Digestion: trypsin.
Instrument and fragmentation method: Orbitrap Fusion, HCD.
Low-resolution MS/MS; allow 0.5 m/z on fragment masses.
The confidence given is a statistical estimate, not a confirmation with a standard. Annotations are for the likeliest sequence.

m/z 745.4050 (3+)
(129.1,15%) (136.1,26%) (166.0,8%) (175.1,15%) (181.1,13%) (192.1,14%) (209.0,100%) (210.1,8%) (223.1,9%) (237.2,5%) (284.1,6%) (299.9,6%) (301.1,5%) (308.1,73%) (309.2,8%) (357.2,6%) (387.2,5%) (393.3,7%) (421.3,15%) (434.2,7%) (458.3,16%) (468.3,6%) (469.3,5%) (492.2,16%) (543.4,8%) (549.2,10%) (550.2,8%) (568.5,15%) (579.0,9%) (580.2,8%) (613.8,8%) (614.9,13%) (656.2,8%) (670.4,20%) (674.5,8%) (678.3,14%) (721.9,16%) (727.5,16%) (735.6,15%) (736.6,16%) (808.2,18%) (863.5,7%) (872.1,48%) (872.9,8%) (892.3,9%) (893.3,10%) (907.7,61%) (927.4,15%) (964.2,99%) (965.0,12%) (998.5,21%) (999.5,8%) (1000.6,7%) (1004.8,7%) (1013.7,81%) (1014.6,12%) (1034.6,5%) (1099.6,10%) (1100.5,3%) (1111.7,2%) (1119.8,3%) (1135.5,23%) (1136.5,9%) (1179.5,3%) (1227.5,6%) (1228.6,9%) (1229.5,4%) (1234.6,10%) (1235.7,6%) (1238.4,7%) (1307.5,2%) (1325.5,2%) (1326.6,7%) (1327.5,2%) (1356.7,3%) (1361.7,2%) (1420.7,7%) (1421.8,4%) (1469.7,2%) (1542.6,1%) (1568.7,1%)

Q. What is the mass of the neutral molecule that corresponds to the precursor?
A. Neutral mass: 2233.193 Da; formula: (m/z − 1.00728) × 3.

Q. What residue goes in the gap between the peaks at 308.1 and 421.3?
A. For a gap of 113.2, the match is leucine or isoleucine (L/I), with residue mass 113.1.

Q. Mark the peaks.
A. 175.1 -> y1, 181.1 -> a2, 209.0 -> b2, 308.1 -> b3, 387.2 -> y3, 421.3 -> b4, 458.3 -> y4, 492.2 -> b5, 549.2 -> b6, 568.5 -> y10^2, 670.4 -> y6, 721.9 -> y20^3, 808.2 -> y14^2, 872.1 -> y16^2, 907.7 -> y17^2, 927.4 -> y8, 964.2 -> y18^2, 998.5 -> y9, 999.5 -> y9 M+1, 1013.7 -> y19^2, 1099.6 -> b11, 1100.5 -> b11 M+1, 1135.5 -> y10, 1136.5 -> y10 M+1, 1234.6 -> y11, 1235.7 -> y11 M+1, 1307.5 -> b13, 1420.7 -> y12, 1421.8 -> y12 M+1

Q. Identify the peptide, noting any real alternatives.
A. AHVIAGAGHWVHAEKPDAVLR (prob. 99%)